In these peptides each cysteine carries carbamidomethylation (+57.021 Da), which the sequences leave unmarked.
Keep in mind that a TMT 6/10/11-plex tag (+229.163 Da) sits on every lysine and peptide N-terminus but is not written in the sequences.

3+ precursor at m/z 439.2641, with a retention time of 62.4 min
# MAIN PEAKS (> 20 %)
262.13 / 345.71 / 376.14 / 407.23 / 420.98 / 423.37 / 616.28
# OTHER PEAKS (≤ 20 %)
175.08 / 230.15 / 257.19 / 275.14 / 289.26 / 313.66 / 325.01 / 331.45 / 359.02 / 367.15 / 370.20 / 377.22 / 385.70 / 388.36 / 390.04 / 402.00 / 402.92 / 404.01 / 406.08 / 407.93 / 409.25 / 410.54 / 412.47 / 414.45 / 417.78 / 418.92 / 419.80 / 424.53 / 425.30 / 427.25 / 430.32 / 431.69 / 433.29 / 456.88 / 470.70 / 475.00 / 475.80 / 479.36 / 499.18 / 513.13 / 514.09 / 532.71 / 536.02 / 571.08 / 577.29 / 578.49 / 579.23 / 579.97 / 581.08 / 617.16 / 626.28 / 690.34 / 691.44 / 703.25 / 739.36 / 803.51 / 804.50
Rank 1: HPLLIHGSGR
Probability correct: 99%
Modifications: only the fixed ones
Monoisotopic mass: 1314.7723 Da
Cleavages seen: 6 of 9
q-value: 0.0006
Protein's organism: Rattus norvegicus
Precursor neutral mass: 1314.770 Da
Explained peaks:
175.08: y1+
257.19: y5++
289.26: b3++
313.66: y6++
345.71: b4++
367.15: b1+
370.20: y7++
376.14: y4+
377.22: y4+ 13C
417.78: y8-H2O++
433.29: precursor-H2O+++
470.70: b6++
513.13: y5+
514.09: y5+ 13C
577.29: b3+
626.28: y6+
690.34: b4+
691.44: b4+ 13C
739.36: y7+
803.51: b5+
804.50: b5+ 13C

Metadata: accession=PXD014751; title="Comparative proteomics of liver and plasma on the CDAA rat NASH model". This one is from Rattus norvegicus. The sample: strain: Han Wistar (RjHan:WI); time: 12 weeks on diet; diet: CDAA and CSAA animals mixed in one TMT plex. Digestion of the proteins employed trypsin. Instrument: Orbitrap Fusion Lumos (fragmentation by CID). Expect fragment mass errors of up to 0.5 m/z.